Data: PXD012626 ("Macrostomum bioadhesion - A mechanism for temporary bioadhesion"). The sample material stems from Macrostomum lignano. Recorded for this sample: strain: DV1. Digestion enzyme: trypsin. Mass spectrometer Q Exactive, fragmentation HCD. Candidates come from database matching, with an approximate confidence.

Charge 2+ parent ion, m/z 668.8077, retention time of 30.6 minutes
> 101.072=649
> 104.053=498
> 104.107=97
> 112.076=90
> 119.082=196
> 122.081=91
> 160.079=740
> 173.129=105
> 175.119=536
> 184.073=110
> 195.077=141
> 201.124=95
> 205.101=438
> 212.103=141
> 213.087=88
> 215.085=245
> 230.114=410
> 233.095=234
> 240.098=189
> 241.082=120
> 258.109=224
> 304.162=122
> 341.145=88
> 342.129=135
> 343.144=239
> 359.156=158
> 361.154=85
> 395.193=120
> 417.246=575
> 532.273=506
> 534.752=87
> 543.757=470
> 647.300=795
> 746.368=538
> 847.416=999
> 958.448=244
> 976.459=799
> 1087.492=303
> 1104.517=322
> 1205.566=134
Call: MTQETVDDLER, secure, 99%
Modified residues: none | Elemental formula: C53H89N15O23S | Error: +2.4 ppm | Intensity explained: 83% | Cleavages seen: 10 of 10 | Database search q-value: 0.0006 | Precursor neutral mass: 1335.601 Da | Order not shown by the fragments: none
Fragment matches:
> 101.072=649 = immonium Q
> 104.053=498 = immonium M
> 104.107=97 = ?
> 112.076=90 = ?
> 119.082=196 = ?
> 122.081=91 = ?
> 160.079=740 = ?
> 173.129=105 = int. TV-CO
> 175.119=536 = y1
> 184.073=110 = ?
> 195.077=141 = ?
> 201.124=95 = int. TV
> 205.101=438 = a2
> 212.103=141 = int. TQ-H2O
> 213.087=88 = ?
> 215.085=245 = b2-H2O
> 230.114=410 = int. TQ
> 233.095=234 = b2
> 240.098=189 = int. QE-H2O
> 241.082=120 = ?
> 258.109=224 = int. QE
> 304.162=122 = y2
> 341.145=88 = int. TQE-H2O
> 342.129=135 = ?
> 343.144=239 = b3-H2O
> 359.156=158 = int. TQE
> 361.154=85 = b3
> 395.193=120 = ?
> 417.246=575 = y3
> 532.273=506 = y4
> 534.752=87 = ?
> 543.757=470 = y9-H2O^2
> 647.300=795 = y5
> 746.368=538 = y6
> 847.416=999 = y7
> 958.448=244 = y8-H2O
> 976.459=799 = y8
> 1087.492=303 = y9-NH3
> 1104.517=322 = y9
> 1205.566=134 = y10